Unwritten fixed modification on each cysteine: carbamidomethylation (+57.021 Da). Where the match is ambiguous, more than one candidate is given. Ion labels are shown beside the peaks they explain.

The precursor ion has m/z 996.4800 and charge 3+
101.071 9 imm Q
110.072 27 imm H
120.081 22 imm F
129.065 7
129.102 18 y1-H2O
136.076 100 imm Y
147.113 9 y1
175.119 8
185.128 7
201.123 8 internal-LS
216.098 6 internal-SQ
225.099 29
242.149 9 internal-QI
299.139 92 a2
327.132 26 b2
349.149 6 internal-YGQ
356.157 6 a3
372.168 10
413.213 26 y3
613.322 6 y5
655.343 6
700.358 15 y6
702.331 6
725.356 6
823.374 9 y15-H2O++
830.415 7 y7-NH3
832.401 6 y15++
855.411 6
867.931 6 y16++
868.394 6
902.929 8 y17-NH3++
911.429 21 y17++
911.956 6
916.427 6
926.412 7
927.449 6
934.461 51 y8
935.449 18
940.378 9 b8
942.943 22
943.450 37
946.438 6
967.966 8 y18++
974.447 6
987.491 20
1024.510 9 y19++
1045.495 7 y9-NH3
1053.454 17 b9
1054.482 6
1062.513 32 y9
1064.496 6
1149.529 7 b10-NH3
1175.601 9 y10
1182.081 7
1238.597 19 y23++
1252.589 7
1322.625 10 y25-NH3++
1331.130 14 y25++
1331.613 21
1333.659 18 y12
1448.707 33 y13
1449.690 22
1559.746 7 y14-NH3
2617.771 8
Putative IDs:
* YYGQN(deam)GQQILSASQDGTLQSFSTVHEK (85%)
* YYGQNGQ(deam)QILSASQDGTLQSFSTVHEK (5%)
* YYGQNGQQ(deam)ILSASQDGTLQSFSTVHEK (5%)
The site of the modification is ambiguous.
PTMs: deamidation on N5; Elemental formula: C129H195N35O47; Protein: WD repeat-containing protein 36 (WDR36, Q8NI36); Residues: 331-357; Order not fixed by the main ion series: G3-Q4, N5-Q8, S13-Q14, G16-T17, S20-F21, T23-V24, H25-E26

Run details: The sample derives from Homo sapiens. Recorded for this sample: material: formalin-fixed paraffin-embedded tumor tissue; clinical group: diffuse large B-cell lymphoma; mixed: patient tumor and super-SILAC cell line standard; extract: tryptic peptides, strong anion exchange fractionation. The proteins underwent trypsin digestion. These are HCD spectra.